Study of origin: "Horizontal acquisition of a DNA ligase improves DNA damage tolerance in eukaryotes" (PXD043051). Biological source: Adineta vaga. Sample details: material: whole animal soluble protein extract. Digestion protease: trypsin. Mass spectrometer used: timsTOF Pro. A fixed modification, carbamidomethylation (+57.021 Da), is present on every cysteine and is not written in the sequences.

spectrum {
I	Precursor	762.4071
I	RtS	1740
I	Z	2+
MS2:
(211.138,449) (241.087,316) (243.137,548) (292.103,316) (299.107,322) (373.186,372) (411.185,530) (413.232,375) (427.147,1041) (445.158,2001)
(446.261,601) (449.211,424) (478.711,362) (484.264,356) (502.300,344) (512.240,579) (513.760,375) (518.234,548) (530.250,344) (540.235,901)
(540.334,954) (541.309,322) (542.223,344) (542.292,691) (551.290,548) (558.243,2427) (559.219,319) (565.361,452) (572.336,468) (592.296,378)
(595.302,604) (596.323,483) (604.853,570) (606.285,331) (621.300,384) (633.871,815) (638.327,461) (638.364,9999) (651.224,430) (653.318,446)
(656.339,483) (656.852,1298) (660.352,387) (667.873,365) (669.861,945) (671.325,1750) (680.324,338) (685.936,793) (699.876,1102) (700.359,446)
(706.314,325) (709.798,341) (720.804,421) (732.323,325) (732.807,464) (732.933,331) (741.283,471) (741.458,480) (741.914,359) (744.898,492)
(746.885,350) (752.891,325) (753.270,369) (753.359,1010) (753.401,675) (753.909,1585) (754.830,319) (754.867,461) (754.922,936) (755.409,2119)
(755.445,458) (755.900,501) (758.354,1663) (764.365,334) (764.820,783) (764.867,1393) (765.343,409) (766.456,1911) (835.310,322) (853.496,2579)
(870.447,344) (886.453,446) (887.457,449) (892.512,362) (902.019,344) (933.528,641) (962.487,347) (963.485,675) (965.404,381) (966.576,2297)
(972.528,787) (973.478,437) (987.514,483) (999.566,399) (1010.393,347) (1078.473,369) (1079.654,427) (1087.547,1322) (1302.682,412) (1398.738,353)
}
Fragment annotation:
y5 541.309
y6 638.364
y7 766.456
y8 853.496
y9 966.576
y10 1079.654
y10(2+) 540.334
y11(2+) 604.853
b4 445.158
b5 558.243
b6 671.325
b7 758.354
b8 886.453
b4-H2O 427.147
b5-H2O 540.235
b6-H2O 653.318
b12-H2O(2+) 660.352
a5 530.250
prec-H2O(2+) 753.401
int(EI) 243.137
b8 M+1 887.457
Rank 1: EEGEILSKPPTRPA
Confidence: 0.99
PTMs: none | Mass error: +0.3 ppm | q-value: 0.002 | Observed mass: 1522.800 Da | Termini: one end was not made by the enzyme | Order taken from the database: E1-G3, P10-A14